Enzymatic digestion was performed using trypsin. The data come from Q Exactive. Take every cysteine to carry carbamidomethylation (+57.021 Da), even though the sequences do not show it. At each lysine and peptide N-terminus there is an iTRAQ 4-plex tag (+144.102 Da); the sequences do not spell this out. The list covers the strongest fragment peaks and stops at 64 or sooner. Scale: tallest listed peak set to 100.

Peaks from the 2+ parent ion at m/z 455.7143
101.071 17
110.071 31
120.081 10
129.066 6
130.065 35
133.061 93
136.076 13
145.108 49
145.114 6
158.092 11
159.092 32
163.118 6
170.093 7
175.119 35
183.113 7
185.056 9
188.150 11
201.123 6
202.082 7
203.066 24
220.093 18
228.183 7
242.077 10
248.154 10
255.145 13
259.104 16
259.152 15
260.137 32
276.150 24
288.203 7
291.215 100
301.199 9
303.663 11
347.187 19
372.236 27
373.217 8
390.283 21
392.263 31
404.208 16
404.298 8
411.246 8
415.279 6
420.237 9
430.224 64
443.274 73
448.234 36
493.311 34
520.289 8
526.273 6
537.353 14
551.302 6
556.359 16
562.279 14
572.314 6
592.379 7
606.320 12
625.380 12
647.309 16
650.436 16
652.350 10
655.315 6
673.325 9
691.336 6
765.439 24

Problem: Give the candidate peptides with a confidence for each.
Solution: {"MATWGSN": "probable, 95%"}

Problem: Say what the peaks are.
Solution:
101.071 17 ?
110.071 31 ?
120.081 10 ?
129.066 6 ?
130.065 35 ?
133.061 93 y1
136.076 13 ?
145.108 49 cleaved tag
145.114 6 ?
158.092 11 ?
159.092 32 immonium W
163.118 6 ?
170.093 7 ?
175.119 35 ?
183.113 7 ?
185.056 9 ?
188.150 11 ?
201.123 6 ?
202.082 7 y2-18
203.066 24 y2-17
220.093 18 y2
228.183 7 ?
242.077 10 ?
248.154 10 a1
255.145 13 ?
259.104 16 y3-18
259.152 15 ?
260.137 32 ?
276.150 24 b1
288.203 7 ?
291.215 100 ?
301.199 9 ?
303.663 11 ?
347.187 19 b2
372.236 27 ?
373.217 8 ?
390.283 21 ?
392.263 31 ?
404.208 16 ?
404.298 8 ?
411.246 8 ?
415.279 6 ?
420.237 9 a3
430.224 64 b3-18
443.274 73 ?
448.234 36 b3
493.311 34 ?
520.289 8 ?
526.273 6 ?
537.353 14 ?
551.302 6 ?
556.359 16 ?
562.279 14 ?
572.314 6 ?
592.379 7 ?
606.320 12 ?
625.380 12 ?
647.309 16 ?
650.436 16 ?
652.350 10 ?
655.315 6 ?
673.325 9 b5-18
691.336 6 b5
765.439 24 ?

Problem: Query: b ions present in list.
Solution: b1, b2, b3 and b5.

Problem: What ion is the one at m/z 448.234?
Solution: m/z 448.234 is b3: the first 3 residues (MAT), charge 1+.

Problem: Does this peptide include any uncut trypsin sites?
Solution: None.

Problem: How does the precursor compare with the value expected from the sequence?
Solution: Theoretical m/z = 455.7141, thus error = +0.4 ppm.